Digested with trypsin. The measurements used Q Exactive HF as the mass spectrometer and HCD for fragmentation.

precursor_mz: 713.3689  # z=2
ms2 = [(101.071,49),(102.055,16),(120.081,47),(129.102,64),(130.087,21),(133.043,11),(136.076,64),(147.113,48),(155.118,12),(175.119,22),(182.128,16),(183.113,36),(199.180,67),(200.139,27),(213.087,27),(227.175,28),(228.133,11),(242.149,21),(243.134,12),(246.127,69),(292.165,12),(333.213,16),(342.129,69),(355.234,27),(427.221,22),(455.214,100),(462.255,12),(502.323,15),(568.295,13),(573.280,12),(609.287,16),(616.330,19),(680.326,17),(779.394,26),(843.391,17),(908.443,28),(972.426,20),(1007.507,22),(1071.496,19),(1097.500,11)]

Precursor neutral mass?
Applying (m/z − 1.00728) × 2 yields 1424.723 Da.

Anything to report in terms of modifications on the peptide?
Affirmative: oxidation on M8.

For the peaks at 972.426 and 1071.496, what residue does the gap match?
It works out to 99.070, which fits valine (V) (residue mass 99.068).

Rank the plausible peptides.
LLQVEYAM(ox)ESVK
Probability correct: 0.99
Alternatives: none

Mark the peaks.
147.113 y1
333.213 y3
462.255 y4
609.287 y5
680.326 y6
843.391 y7
972.426 y8
1071.496 y9
227.175 b2
355.234 b3
129.102 y1-H2O
130.087 y1-NH3
616.330 y6-CH4SO
779.394 y7-CH4SO
1007.507 y9-CH4SO
199.180 a2
101.071 imm Q
102.055 imm E
136.076 imm Y

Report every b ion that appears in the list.
b2 and b3.